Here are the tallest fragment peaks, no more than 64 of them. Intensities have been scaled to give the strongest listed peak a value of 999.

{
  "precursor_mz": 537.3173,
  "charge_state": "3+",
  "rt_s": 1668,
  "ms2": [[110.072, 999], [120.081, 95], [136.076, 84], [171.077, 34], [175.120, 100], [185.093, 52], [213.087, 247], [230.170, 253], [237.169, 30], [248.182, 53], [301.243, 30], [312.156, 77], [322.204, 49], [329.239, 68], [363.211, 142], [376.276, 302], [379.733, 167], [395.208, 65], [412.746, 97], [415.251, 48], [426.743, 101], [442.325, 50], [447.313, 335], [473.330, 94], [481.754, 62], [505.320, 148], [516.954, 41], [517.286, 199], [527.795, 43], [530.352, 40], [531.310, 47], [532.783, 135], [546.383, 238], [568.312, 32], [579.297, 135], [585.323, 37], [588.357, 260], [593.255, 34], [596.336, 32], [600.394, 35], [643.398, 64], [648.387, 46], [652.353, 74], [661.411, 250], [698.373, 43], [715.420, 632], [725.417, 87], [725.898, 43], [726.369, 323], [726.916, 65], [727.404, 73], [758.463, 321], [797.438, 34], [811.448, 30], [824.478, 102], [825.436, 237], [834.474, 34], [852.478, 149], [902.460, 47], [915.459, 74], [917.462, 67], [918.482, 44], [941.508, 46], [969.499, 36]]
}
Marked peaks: 376.276 (y1 +K[TMT6plex]), 447.313 (y2 +A), 546.383 (y3 +V), 661.411 (y4 +D), 758.463 (y5 +P), 379.733 (y5^2), 329.239 (b1 +[TMT6plex]-V), 442.325 (b2 +L), 600.394 (b4 +GT), 715.420 (b5 +D), 852.478 (b6 +H), 426.743 (b6^2), 532.783 (b8^2 +PD), 643.398 (y4-H2O), 322.204 (y4-H2O^2), 834.474 (b6-H2O), 301.243 (a1), 824.478 (a6), 531.310 (parent-H2O^3), 185.093 (int(PD-CO)), 213.087 (int(PD)), 312.156 (int(PDV)), 110.072 (immonium H), 230.170 (tag ion)
Candidate sequences:
1. [TMT6plex]-VLGTDHPDVAK[TMT6plex], probability 99%
Mass error: +3.7 ppm | Backbone bonds with an ion: 9 of 10 | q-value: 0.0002 | Protein match: Kinesin light chain 4 (Klc4, Q5PQM2) | Protein positions: 328-338 | Organism: Rattus norvegicus

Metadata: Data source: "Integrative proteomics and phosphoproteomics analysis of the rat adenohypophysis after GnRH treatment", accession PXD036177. Species: Rattus norvegicus. Conditions of this sample: material: adenohypophysis; multiplexed conditions: negative control and GnRH (gonadorelin) treated. The proteins were cleaved with trypsin. These are HCD spectra acquired on Q Exactive HF.